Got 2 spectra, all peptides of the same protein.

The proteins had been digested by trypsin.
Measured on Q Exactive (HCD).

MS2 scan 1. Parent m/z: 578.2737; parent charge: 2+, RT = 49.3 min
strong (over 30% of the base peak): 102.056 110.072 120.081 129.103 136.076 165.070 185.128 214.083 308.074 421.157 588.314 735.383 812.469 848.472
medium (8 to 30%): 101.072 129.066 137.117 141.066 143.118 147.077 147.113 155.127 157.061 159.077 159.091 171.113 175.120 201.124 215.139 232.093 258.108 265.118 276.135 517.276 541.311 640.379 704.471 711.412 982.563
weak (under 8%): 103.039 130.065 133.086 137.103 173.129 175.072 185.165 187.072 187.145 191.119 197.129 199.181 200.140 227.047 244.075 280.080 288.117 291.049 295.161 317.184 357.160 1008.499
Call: M[Oxidation]C[Carbamidomethyl]LFAGFQR[Label:13C(6)15N(4)] 0.99
Fragment annotation:
185.128,y1 +R[Label:13C(6)15N(4)]
517.276,y4 +GFQ
588.314,y5 +A
735.383,y6 +F
848.472,y7 +L
1008.499,y8 +C[Carbamidomethyl]
308.074,b2 +M[Oxidation]C[Carbamidomethyl]
421.157,b3 +L
244.075,b2-CH4SO
357.160,b3-CH4SO
280.080,a2
276.135,FAG internal
101.072,imm Q
120.081,imm F

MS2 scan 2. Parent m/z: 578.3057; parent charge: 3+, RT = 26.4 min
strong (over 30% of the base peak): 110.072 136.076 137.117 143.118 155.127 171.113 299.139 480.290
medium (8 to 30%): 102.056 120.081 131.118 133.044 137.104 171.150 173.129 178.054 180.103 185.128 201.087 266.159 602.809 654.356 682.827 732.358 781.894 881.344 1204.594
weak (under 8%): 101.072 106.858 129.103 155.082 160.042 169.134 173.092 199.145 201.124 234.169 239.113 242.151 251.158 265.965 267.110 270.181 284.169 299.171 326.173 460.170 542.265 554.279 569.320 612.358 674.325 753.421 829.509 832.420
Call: AVVVC[Carbamidomethyl]PK[Label:13C(6)15N(2)]DEDYK[Label:13C(6)15N(2)]QR[Label:13C(6)15N(4)] 0.99
Fragment annotation:
185.128,y1 +R[Label:13C(6)15N(4)]
612.358,y4 +YK[Label:13C(6)15N(2)]Q
554.279,y8++
602.809,y9++ +P
682.827,y10++ +C[Carbamidomethyl]
732.358,y11++ +V
781.894,y12++ +V
171.113,b2 +AV
270.181,b3 +V
143.118,a2
171.150,VV-CO internal
199.145,VV internal
234.169,PK[Label:13C(6)15N(2)] internal
101.072,imm Q
102.056,imm E
133.044,imm C(cam)
136.076,imm Y

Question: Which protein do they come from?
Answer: Heterogeneous nuclear ribonucleoprotein U (HNRNPU, Q00839, Homo sapiens).

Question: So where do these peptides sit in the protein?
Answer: MCLFAGFQR (593-601), AVVVCPKDEDYKQR (603-616).

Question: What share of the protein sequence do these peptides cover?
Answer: 23 of 825 residues; coverage 3%.